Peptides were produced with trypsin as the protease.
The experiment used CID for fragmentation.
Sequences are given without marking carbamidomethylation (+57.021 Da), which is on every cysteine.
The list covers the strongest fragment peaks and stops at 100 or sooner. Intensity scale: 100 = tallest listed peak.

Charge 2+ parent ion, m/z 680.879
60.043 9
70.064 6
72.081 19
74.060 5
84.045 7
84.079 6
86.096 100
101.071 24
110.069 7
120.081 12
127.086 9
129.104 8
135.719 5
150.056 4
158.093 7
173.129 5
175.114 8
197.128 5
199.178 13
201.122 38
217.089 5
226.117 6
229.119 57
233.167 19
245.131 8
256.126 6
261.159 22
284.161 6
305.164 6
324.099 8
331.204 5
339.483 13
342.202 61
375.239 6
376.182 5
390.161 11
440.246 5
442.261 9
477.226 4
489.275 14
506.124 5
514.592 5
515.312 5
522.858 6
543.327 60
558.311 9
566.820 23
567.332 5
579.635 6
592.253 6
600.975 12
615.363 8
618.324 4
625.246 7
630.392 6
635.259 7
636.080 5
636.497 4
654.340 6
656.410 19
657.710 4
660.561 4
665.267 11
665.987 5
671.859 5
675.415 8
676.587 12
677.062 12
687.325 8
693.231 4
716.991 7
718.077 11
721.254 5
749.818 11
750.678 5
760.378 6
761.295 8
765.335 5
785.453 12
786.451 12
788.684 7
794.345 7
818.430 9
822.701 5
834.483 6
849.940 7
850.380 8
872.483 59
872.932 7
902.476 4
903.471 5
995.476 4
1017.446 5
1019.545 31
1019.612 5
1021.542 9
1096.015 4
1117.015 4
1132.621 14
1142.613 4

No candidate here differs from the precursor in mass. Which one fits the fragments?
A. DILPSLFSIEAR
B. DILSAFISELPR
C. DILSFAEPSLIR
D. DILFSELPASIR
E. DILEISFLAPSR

Option D. In terms of matched b and y ions, the counts are 6 for A, 5 for B, 6 for C, 12 for D and 7 for E.

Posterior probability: 99%
Annotation: immonium P 70.064, immonium E-H2O 84.045, immonium L/I 86.096, immonium F 120.081, y_1-NH3 158.093, a_2 201.122, b_2 229.119, int. LF-CO 233.167, int. LF 261.159, b_3 342.202, y_3 375.239, b_4 489.275, y_5 543.327, y_10-NH3++ 558.311, y_10++ 566.820, y_6 656.410, b_6-H2O 687.325, y_7 785.453, b_7 818.430, y_8 872.483, y_9 1019.545, y_10 1132.621